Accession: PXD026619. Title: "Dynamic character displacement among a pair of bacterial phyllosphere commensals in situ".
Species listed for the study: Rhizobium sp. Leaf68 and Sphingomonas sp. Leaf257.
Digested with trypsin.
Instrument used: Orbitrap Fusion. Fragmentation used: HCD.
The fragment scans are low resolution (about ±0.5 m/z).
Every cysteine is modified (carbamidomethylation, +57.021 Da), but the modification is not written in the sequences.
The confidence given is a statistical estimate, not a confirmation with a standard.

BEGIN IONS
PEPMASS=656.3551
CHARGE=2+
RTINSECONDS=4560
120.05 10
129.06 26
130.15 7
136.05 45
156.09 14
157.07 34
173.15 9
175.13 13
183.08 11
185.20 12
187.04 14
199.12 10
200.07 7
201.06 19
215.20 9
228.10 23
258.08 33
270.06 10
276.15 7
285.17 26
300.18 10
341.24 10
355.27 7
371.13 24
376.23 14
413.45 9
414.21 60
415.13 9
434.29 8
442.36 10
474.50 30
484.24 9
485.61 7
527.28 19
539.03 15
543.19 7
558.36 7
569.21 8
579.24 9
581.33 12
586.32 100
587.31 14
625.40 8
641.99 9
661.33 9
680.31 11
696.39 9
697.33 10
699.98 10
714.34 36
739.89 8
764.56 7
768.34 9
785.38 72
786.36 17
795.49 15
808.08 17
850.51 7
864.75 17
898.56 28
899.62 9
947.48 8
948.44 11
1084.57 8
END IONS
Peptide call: [Carbamyl]-LAGEIAQPISNR
Reliability: uncertain, 45%
Other possibilities: [Carbamyl]-LAGEIAQPLSNR [uncertain, 45%]
These differ only by I and L, which have the same mass.
Ions assigned for the first candidate:
175.13: y1
376.23: y3
586.32: y5
714.34: y6
785.38: y7
898.56: y8
1084.57: y10
157.07: b1
228.10: b2
285.17: b3
414.21: b4
527.28: b5
696.39: y6-H2O
697.33: y6-NH3
129.06: a1
415.13: b4 M+1
587.31: y5 M+1
786.36: y7 M+1
899.62: y8 M+1